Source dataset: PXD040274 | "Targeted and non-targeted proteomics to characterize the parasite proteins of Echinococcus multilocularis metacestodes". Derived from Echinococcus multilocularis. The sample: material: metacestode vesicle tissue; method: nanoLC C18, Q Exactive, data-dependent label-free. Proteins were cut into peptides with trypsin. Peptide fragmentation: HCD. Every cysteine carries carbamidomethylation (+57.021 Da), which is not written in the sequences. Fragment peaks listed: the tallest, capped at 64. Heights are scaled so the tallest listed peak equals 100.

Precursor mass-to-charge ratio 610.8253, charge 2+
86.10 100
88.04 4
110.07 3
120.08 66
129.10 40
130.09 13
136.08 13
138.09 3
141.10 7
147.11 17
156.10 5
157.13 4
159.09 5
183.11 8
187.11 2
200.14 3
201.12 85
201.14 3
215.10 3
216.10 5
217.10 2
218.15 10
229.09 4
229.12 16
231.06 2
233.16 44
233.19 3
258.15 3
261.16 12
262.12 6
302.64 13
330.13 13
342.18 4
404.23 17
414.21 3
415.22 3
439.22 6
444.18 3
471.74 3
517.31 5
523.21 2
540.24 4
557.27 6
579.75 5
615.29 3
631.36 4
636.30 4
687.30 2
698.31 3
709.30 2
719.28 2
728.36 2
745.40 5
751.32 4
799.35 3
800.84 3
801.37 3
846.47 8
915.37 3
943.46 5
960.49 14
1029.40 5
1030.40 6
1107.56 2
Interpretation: IFNTNNLWAK
Assignment confidence: 0.99
Formula: C57H85N15O15
Theoretical neutral mass: 1219.6350 Da
Share of listed intensity explained: 72%
Cleavages seen: 8 of 9
Taxon: Echinococcus multilocularis
Measured neutral mass: 1219.636 Da
Order not fixed by the main ion series: N3-T4
Fragment ions:
86.10 100 imm(L/I)
88.04 4 ?
110.07 3 ?
120.08 66 imm(F)
129.10 40 y1-H2O
130.09 13 y1-NH3
136.08 13 ?
138.09 3 ?
141.10 7 ?
147.11 17 y1
156.10 5 ?
157.13 4 ?
159.09 5 imm(W)
183.11 8 ?
187.11 2 ?
200.14 3 y2-H2O
201.12 85 y2-NH3
201.14 3 ?
215.10 3 ?
216.10 5 NT internal
217.10 2 ?
218.15 10 y2
229.09 4 NN internal
229.12 16 ?
231.06 2 ?
233.16 44 a2
233.19 3 ?
258.15 3 ?
261.16 12 b2
262.12 6 FN internal
302.64 13 ?
330.13 13 ?
342.18 4 NNL internal
404.23 17 y3
414.21 3 NLW internal
415.22 3 ?
439.22 6 ?
444.18 3 NTNN internal
471.74 3 y8-H2O++
517.31 5 y4
523.21 2 ?
540.24 4 ?
557.27 6 ?
579.75 5 ?
615.29 3 ?
631.36 4 y5
636.30 4 ?
687.30 2 b6-NH3
698.31 3 ?
709.30 2 ?
719.28 2 ?
728.36 2 ?
745.40 5 y6
751.32 4 ?
799.35 3 ?
800.84 3 ?
801.37 3 ?
846.47 8 ?
915.37 3 ?
943.46 5 y8-NH3
960.49 14 y8
1029.40 5 ?
1030.40 6 ?
1107.56 2 y9